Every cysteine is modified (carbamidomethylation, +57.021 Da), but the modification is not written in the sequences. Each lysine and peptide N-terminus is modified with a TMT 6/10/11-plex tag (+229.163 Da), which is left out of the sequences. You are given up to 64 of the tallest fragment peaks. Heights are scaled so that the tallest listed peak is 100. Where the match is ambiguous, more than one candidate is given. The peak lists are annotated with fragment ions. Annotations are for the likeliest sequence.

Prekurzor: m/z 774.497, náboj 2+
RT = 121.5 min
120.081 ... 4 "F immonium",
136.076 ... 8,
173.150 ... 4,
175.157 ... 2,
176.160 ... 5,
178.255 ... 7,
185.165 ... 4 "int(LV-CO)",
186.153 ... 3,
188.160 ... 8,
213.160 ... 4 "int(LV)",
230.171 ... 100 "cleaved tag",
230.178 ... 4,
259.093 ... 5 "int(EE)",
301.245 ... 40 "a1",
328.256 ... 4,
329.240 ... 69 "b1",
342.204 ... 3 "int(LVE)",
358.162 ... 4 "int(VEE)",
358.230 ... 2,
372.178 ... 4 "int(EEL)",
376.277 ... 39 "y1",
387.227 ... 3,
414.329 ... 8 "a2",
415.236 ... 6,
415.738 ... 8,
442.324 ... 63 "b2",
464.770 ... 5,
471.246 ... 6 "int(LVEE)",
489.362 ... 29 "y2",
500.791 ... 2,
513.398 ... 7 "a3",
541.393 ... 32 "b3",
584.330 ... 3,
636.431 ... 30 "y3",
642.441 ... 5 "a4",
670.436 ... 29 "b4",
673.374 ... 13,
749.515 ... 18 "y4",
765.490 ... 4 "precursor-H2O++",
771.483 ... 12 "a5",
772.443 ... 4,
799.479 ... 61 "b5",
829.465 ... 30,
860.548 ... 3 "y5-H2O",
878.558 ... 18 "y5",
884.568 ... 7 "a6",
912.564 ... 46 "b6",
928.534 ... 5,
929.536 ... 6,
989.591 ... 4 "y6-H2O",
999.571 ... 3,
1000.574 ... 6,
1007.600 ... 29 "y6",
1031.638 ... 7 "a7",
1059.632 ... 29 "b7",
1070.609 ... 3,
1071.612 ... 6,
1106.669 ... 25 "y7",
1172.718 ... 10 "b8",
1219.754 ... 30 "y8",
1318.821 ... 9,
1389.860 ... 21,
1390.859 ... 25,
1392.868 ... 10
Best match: VLVEELFLK - 0.99
Calculated monoisotopic mass: 1546.9740 Da | From protein: DEAD/DEAH box helicase domain protein (Dhaf_3073, B8G035) | Location: 330-338 | Observed mass: 1546.979 Da | Order not fixed by the main ion series: none

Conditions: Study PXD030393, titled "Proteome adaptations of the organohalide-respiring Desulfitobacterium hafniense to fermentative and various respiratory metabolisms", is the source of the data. Organism(s): Desulfitobacterium hafniense DCB-2. Sample conditions: strain: DCB-2; material: cells; extract: OFF-Gel peptide fraction; fraction: 02. For digestion, trypsin was used. Instrument used: Orbitrap Fusion Lumos. Fragmentation used: HCD.